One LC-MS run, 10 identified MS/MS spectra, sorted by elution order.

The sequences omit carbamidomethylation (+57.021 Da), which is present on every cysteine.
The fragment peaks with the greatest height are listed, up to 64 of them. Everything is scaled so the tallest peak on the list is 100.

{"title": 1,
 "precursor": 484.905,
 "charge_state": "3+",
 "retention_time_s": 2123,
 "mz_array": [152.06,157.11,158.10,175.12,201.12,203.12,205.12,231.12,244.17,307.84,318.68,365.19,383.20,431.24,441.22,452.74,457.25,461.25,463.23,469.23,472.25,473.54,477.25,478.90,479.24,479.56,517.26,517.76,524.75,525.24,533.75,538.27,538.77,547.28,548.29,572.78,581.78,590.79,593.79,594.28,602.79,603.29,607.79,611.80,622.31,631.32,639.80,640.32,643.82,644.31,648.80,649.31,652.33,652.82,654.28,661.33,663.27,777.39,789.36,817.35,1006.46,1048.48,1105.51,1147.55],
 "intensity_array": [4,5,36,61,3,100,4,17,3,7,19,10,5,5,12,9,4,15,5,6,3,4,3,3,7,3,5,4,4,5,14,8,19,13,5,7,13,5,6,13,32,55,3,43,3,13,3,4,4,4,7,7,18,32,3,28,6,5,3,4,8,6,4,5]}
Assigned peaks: y1-H2O+ = 157.11 | y1+ = 175.12 | a2+ = 203.12 | b2+ = 231.12 | y5++ = 318.68 | y9+++ = 365.19 | y6++ = 383.20 | y11+++ = 441.22 | y7-NH3++ = 452.74 | y7++ = 461.25 | y3-NH3+ = 477.25 | p-H2O+++ = 478.90 | y9-H2O++ = 538.27 | y9-NH3++ = 538.77 | y9++ = 547.28 | y4-NH3+ = 548.29 | y10-H2O++ = 602.79 | y10-NH3++ = 603.29 | y10++ = 611.80 | b11++ = 639.80 | y11-H2O++ = 652.33 | y11-NH3++ = 652.82 | y11++ = 661.33 | a7+ = 789.36 | b7+ = 817.35
Leading candidate: MVEGDREAAYRR
Confidence in the match: 99%
Modified residues: none
Elemental formula: C59H97N21O20S
From protein: Glycerol kinase (glpK, Q5LWR1)
Stretches of unproven order: G4-D5, A8-R11

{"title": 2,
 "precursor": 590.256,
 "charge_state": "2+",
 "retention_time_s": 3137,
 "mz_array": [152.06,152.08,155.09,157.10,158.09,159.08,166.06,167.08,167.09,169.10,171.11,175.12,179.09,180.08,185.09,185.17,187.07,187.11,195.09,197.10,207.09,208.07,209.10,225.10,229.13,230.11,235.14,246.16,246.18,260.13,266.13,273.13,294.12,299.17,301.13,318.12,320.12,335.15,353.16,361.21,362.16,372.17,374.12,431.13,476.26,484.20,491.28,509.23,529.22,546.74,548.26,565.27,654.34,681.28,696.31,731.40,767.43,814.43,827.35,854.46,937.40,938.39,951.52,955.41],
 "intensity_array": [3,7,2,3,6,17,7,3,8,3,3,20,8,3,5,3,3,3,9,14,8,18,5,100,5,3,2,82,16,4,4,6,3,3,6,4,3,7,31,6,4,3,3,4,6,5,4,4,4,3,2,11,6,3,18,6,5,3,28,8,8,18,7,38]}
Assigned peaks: y1-NH3+ = 158.09 | y1+ = 175.12 | int. DA = 187.07 | a2+ = 197.10 | b2-H2O+ = 207.09 | b2+ = 225.10 | y2-NH3+ = 229.13 | y2+ = 246.16 | int. HQ = 266.13 | int. GFD = 320.12 | b3-H2O+ = 335.15 | b3+ = 353.16 | b4+ = 484.20 | y9++ = 546.74 | y5+ = 565.27 | y6+ = 696.31 | y7+ = 827.35 | y8-H2O+ = 937.40 | y8-NH3+ = 938.39 | y8+ = 955.41
Leading candidate: SHQMMGFDAR
Confidence in the match: 99%
Modified residues: none
Elemental formula: C48H74N16O15S2
From protein: Isoleucine--tRNA ligase (ileS, Q5LNR7)
Stretches of unproven order: G6-D8
Likely co-fragmented peptide: SAAPSLYATTAK, charge 2, m/z 590.81; its peaks: b2+ = 159.08 | b3+ = 230.11 | y5+ = 491.28 | y6+ = 654.34 | y7+ = 767.43 | y8+ = 854.46 | y9+ = 951.52

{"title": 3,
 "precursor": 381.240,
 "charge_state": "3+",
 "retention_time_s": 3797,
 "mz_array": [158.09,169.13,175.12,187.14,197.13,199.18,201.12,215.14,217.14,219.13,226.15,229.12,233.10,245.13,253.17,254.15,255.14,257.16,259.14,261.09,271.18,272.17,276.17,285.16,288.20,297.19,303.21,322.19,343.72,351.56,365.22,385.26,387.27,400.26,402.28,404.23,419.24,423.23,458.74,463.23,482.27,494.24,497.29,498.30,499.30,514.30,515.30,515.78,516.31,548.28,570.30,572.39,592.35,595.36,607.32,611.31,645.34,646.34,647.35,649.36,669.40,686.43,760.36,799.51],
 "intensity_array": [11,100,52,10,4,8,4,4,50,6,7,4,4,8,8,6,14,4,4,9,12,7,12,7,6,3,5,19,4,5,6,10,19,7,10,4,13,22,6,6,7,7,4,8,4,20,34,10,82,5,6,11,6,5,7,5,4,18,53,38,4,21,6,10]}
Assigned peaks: y1-NH3+ = 158.09 | y1+ = 175.12 | y2+ = 303.21 | y6++ = 343.72 | y3-NH3+ = 385.26 | y7++ = 400.26 | y3+ = 402.28 | y5+ = 572.39 | y6-NH3+ = 669.40 | y6+ = 686.43 | y7+ = 799.51
Leading candidate: AGTIINGLVKR
Confidence in the match: 99%
Modified residues: none
Elemental formula: C50H92N16O14
From protein: Transcription termination/antitermination protein NusA (nusA, Q5LWL2)
Stretches of unproven order: A1-I4, G7-L8
Likely co-fragmented peptide: LLRPDEPFR, charge 3, m/z 381.55; its peaks: y2+ = 322.19 | y3+ = 419.24 | y4+ = 548.28 | b5+ = 595.36 | y6+ = 760.36

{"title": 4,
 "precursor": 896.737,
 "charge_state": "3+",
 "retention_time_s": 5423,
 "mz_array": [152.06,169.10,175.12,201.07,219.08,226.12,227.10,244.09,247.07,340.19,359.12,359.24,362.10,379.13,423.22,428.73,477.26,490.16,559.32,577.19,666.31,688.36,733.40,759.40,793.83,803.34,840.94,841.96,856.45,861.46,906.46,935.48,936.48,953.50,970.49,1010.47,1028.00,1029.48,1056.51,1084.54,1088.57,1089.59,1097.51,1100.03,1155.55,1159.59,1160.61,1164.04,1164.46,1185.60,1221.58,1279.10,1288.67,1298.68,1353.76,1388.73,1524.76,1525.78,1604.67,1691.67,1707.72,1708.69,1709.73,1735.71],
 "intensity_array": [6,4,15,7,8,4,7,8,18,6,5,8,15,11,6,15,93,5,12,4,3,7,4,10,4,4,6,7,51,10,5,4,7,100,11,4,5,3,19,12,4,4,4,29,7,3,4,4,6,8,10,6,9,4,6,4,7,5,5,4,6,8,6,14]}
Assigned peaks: int. PA = 169.10 | y1+ = 175.12 | a2+ = 219.08 | int. PE = 227.10 | int. DQ = 244.09 | b2+ = 247.07 | int. PEL = 340.19 | int. DDQ = 359.12 | y3+ = 359.24 | b3+ = 362.10 | y8++ = 428.73 | y9++ = 477.26 | b4+ = 490.16 | y5+ = 559.32 | b5+ = 577.19 | y6+ = 688.36 | y7+ = 759.40 | b14-H2O++ = 793.83 | y15++ = 840.94 | y8+ = 856.45 | y16++ = 906.46 | y9-H2O+ = 935.48 | y9-NH3+ = 936.48 | y9+ = 953.50 | y17++ = 970.49 | y18++ = 1028.00 | y19++ = 1056.51 | y10+ = 1084.54 | y20++ = 1100.03 | y21-NH3++ = 1155.55 | y11+ = 1185.60 | y22++ = 1221.58 | y23++ = 1279.10 | y12+ = 1298.68 | y14+ = 1524.76 | b14+ = 1604.67 | a15+ = 1707.72 | b15+ = 1735.71
Leading candidate: MDDQSGDQMRPELTMPPAEAEALR
Confidence in the match: 99%
Modified residues: none
Elemental formula: C109H178N32O41S3
From protein: Class I SAM-dependent methyltransferase (SPO2022, Q5LRV1)
Stretches of unproven order: P11-E12, A20-E21, A22-L23

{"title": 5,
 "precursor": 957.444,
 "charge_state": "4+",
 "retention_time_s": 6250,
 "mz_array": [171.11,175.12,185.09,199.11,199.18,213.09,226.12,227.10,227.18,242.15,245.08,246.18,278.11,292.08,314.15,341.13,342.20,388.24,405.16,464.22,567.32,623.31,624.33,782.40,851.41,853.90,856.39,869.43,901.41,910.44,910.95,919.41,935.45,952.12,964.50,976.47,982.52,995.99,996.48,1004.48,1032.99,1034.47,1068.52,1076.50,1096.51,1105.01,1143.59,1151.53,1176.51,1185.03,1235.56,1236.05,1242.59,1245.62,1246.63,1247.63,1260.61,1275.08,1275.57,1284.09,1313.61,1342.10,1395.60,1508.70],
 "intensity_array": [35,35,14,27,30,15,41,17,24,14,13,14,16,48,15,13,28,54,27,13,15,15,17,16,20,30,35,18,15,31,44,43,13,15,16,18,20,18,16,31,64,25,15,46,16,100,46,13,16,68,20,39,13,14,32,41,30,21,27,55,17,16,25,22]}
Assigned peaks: int. PT-CO = 171.11 | y1+ = 175.12 | int. DP-CO = 185.09 | int. PT = 199.11 | a2+ = 199.18 | int. DP = 213.09 | int. PQ = 226.12 | b2+ = 227.18 | int. LQ = 242.15 | b3+ = 342.20 | y3+ = 388.24 | b5+ = 567.32 | b6+ = 624.33 | b8+ = 782.40 | y14++ = 853.90 | y23+++ = 856.39 | b9+ = 869.43 | y15++ = 910.44 | y15++ iso1 = 910.95 | b10-H2O+ = 964.50 | b10+ = 982.52 | y17++ = 1004.48 | y18++ = 1032.99 | y19++ = 1076.50 | y20-NH3++ = 1096.51 | y20++ = 1105.01 | y21-NH3++ = 1176.51 | y21++ = 1185.03 | y22++ = 1235.56 | b12-H2O+ = 1242.59 | b12+ = 1260.61 | y23-H2O++ = 1275.08 | y23-NH3++ = 1275.57 | y23++ = 1284.09
Leading candidate: ILDPQGGTSLYDPTCGSGGMLNQGYEYALQHDGRR
Confidence in the match: 99%
Modified residues: only the fixed ones
Elemental formula: C162H248N48O56S2
From protein: site-specific DNA-methyltransferase (adenine-specific) (hsdM, Q5LPW6)
Stretches of unproven order: P4-Q5, G7-T8, Y11-D12, G19-M20, N22-D32, G33-R34

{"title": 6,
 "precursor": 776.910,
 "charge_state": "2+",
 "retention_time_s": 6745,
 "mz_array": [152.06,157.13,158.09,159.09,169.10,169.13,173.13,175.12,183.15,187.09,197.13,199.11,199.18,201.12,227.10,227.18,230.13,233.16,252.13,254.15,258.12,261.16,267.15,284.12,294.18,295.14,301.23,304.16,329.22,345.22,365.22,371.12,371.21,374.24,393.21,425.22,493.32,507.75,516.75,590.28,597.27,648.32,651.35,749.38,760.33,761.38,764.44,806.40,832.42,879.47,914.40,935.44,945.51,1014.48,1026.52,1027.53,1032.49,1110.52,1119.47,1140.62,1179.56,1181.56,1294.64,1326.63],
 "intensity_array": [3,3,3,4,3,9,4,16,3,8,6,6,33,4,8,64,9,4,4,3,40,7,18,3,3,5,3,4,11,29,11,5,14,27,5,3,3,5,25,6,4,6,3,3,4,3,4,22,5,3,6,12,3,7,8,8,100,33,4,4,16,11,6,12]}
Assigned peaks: y1-NH3+ = 158.09 | y1+ = 175.12 | int. PE-CO = 199.11 | a2+ = 199.18 | int. PE = 227.10 | b2+ = 227.18 | int. LF-CO = 233.16 | int. LF = 261.16 | int. FF-CO = 267.15 | int. PEG = 284.12 | int. FF = 295.14 | y3+ = 345.22 | b3+ = 374.24 | y10-H2O++ = 507.75 | y10++ = 516.75 | y11++ = 590.28 | y6+ = 648.32 | y7+ = 749.38 | y8+ = 806.40 | y9+ = 935.44 | y10-H2O+ = 1014.48 | y10+ = 1032.49 | y11+ = 1179.56 | y12+ = 1326.63
Leading candidate: LLFFPEGTSTDGLR
Confidence in the match: 90%
Modified residues: none
Elemental formula: C71H109N17O22
From protein: Acyltransferase, putative (SPO1979, Q5LRZ1)
Stretches of unproven order: S9-D11, G12-L13
Likely co-fragmented peptide: AWLAPVFEQYGDR, charge 2, m/z 776.38; its peaks: b2+ = 258.12 | b3+ = 371.21 | y7+ = 914.40 | y9+ = 1110.52 | y10+ = 1181.56 | y11+ = 1294.64

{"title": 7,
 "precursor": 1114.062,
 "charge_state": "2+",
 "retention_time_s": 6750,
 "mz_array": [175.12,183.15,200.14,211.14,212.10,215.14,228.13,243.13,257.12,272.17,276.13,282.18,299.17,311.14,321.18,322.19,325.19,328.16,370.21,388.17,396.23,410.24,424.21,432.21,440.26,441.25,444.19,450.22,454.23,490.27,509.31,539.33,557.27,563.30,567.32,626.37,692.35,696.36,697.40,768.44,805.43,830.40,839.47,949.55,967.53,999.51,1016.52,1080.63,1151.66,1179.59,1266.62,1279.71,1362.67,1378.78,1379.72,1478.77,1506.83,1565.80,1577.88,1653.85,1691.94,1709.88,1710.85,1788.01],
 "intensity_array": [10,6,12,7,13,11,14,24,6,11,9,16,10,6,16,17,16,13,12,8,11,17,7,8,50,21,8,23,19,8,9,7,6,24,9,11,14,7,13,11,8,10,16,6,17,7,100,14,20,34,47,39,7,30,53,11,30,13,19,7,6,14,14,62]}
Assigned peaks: a2+ = 215.14 | b2+ = 243.13 | int. AGF = 276.13 | y3+ = 321.18 | int. PNL = 325.19 | y4-H2O+ = 432.21 | y4+ = 450.22 | int. PNLE = 454.23 | b6-H2O+ = 557.27 | y5+ = 563.30 | int. PNLEI = 567.32 | y6+ = 692.35 | int. PNLEIE = 696.36 | y7+ = 805.43 | b9-H2O+ = 830.40 | y9-NH3+ = 999.51 | y9+ = 1016.52 | y10+ = 1179.59 | y11+ = 1266.62 | y12-NH3+ = 1362.67 | y12+ = 1379.72 | y13+ = 1478.77 | y14+ = 1565.80 | y16+ = 1709.88
Leading candidate: LEAGFGSSVLSYPNLEIESSK
Confidence in the match: 99%
Modified residues: none
Elemental formula: C99H155N23O35
From protein: BNR/Asp-box repeat domain protein (SPO2210, Q5LRB9)
Stretches of unproven order: L1-E2, A3-F5, G6-S7, P13-N14, S19-K21
Likely co-fragmented peptide: AALNAPLAQVQALQAAASVPAPR, charge 2, m/z 1114.62; its peaks: y1+ = 175.12 | y2+ = 272.17 | b4+ = 370.21 | y4+ = 440.26 | b5+ = 441.25 | y5+ = 539.33 | y7+ = 697.40 | y8+ = 768.44 | y9+ = 839.47 | b10+ = 949.55 | y10+ = 967.53 | y12+ = 1151.66 | y13+ = 1279.71 | y14+ = 1378.78 | y15+ = 1506.83 | y16+ = 1577.88 | y18+ = 1788.01

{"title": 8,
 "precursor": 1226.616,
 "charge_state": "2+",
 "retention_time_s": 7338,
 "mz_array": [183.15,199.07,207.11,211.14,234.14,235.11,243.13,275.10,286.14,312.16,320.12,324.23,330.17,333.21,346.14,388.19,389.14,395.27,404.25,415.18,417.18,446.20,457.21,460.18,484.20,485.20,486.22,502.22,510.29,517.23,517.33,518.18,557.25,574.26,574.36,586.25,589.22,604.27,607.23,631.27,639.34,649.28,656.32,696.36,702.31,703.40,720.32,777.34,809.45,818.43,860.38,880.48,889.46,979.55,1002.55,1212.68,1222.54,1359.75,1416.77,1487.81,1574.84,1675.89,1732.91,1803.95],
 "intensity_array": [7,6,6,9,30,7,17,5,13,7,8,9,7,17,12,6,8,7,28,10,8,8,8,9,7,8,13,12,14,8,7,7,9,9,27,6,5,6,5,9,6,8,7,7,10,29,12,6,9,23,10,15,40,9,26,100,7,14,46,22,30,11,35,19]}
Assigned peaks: int. PI-CO = 183.15 | int. SF-CO = 207.11 | int. PI = 211.14 | y2+ = 234.14 | int. SF = 235.11 | int. IE = 243.13 | b3+ = 286.14 | int. IES-H2O = 312.16 | int. PII = 324.23 | int. IES = 330.17 | y3+ = 333.21 | int. PIIA = 395.27 | y4+ = 404.25 | b4+ = 415.18 | b5-H2O+ = 484.20 | b5+ = 502.22 | int. PIIAD = 510.29 | y5+ = 517.33 | y6+ = 574.36 | b6-H2O+ = 631.27 | int. PIIADE = 639.34 | b6+ = 649.28 | b7-H2O+ = 702.31 | y7+ = 703.40 | b7+ = 720.32 | b8+ = 777.34 | y8+ = 818.43 | b9-H2O+ = 860.38 | y9+ = 889.46 | y10+ = 1002.55 | y12+ = 1212.68 | b13-H2O+ = 1222.54 | y13+ = 1359.75 | y14+ = 1416.77 | y15+ = 1487.81 | y16+ = 1574.84 | y17+ = 1675.89 | y18+ = 1732.91 | y19+ = 1803.95
Leading candidate: GDIESFAGTSAGFPIIADEGLAVSK
Confidence in the match: 99%
Modified residues: none
Elemental formula: C109H170N26O38
From protein: Alkyl hydroperoxide reductase C (SPO3383, Q5LN29)
Stretches of unproven order: G1-I3, P14-I15, S24-K25

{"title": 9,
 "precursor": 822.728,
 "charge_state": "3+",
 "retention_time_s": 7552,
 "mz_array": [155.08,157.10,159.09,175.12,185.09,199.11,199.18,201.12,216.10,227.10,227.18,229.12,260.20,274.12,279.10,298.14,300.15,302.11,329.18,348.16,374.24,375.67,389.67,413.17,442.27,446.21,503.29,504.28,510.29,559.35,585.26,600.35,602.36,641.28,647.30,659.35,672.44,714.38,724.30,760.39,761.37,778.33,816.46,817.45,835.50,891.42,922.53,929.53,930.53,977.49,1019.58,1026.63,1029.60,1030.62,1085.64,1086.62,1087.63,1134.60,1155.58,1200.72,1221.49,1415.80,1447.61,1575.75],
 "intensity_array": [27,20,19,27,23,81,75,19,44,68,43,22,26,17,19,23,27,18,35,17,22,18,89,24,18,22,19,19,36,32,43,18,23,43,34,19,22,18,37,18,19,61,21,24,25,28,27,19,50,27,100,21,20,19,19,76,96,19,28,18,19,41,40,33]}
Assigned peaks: int. PS-CO = 157.10 | int. PS = 185.09 | a2+ = 199.11 | int. IL-CO = 199.18 | int. DI-CO = 201.12 | b2+ = 227.10 | int. IL = 227.18 | int. DI = 229.12 | y2+ = 260.20 | int. YD = 279.10 | b3+ = 298.14 | int. ADI = 300.15 | int. PSY = 348.16 | b7++ = 389.67 | b4+ = 413.17 | b8++ = 446.21 | y9++ = 510.29 | y5+ = 559.35 | b10++ = 585.26 | b6+ = 641.28 | int. PSYIAD = 647.30 | y6+ = 672.44 | b12++ = 724.30 | b7+ = 778.33 | y7+ = 835.50 | b8+ = 891.42 | y8+ = 922.53 | y9+ = 1019.58 | y10+ = 1134.60 | b12+ = 1447.61 | y13+ = 1575.75
Leading candidate: PEADIDHIYDYDPSYIADILK
Confidence in the match: 99%
Modified residues: none
Elemental formula: C113H164N24O38
From protein: CoA-binding domain protein (SPO2376, Q5LQV8)
Stretches of unproven order: P1-E2, I5-D6, Y9-D10, A17-I19, L20-K21

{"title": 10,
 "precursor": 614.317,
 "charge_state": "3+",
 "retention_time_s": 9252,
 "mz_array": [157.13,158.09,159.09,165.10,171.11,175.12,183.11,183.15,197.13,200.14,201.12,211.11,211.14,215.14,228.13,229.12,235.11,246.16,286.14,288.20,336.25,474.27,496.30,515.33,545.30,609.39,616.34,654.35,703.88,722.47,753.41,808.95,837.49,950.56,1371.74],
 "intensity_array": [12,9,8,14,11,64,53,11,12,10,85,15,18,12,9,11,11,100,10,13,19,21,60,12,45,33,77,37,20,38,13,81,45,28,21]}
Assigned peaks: y1-NH3+ = 158.09 | y1+ = 175.12 | a2+ = 201.12 | b2-H2O+ = 211.11 | b2+ = 229.12 | int. DGL = 286.14 | y2+ = 288.20 | y4+ = 496.30 | y5+ = 609.39 | y6+ = 722.47 | y7+ = 837.49
Leading candidate: EVDDFDGLLDLIAHLR
Confidence in the match: 99%
Modified residues: none
Elemental formula: C82H129N21O27
From protein: Glutamate synthase family protein (SPO3272, Q5LND9)
Stretches of unproven order: E1-V2, D3-L9, A13-H14

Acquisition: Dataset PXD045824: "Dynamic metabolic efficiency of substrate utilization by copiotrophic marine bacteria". The study covers Alteromonas macleodii and Ruegeria pomeroyi DSS-3. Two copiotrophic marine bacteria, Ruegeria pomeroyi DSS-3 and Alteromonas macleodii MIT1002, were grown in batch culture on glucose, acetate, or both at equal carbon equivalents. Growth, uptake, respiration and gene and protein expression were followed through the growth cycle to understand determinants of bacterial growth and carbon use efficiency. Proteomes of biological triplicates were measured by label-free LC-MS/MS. Recorded for this sample: strain: DSS-3; material: cells; medium: glucose + acetate. Digested with trypsin. For these measurements the instrument was Orbitrap Fusion.